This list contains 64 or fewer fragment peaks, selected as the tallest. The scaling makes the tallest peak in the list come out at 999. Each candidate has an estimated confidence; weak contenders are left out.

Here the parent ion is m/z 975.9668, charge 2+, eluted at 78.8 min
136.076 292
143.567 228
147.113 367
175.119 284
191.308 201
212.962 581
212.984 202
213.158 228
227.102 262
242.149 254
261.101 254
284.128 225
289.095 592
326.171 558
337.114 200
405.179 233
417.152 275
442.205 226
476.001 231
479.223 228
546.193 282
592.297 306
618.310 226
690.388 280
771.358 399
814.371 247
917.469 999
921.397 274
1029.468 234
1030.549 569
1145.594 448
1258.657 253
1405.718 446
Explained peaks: y1 +K at 147.113, y3 +NW(diox) at 479.223, y4 +I at 592.297, y7 +PEV at 917.469, y8 +L at 1030.549, y9 +D at 1145.594, y10 +L at 1258.657, y11 +F at 1405.718, b2 +NC(pam) at 289.095, b3 +Q at 417.152, b4 +E at 546.193, a2 at 261.101, int(VI) at 213.158, int(PE) at 227.102, int(DLP) at 326.171, int(PEVINW(diox)) at 771.358
Peptide: NC(pam)QEFLDLPEVINW(diox)K
Probability: 90%
PTMs: propionamide on C2 and dioxidation on W14
Theoretical neutral mass: 1949.9193 Da
Share of listed intensity explained: 59%
Backbone bonds with an ion: 10 of 14
Precursor neutral mass: 1949.919 Da
Order taken from the database: N1-C2, P9-V11, N13-W14

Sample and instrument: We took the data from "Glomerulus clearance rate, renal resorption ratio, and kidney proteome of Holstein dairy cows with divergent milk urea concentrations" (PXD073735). The material is from Bos taurus. Conditions of this sample: strain: German Holstein; material: kidney cortex and medulla; medium: total mixed ration, 15% crude protein. The enzyme used for digestion was trypsin. Instrument of acquisition: Q Exactive HF.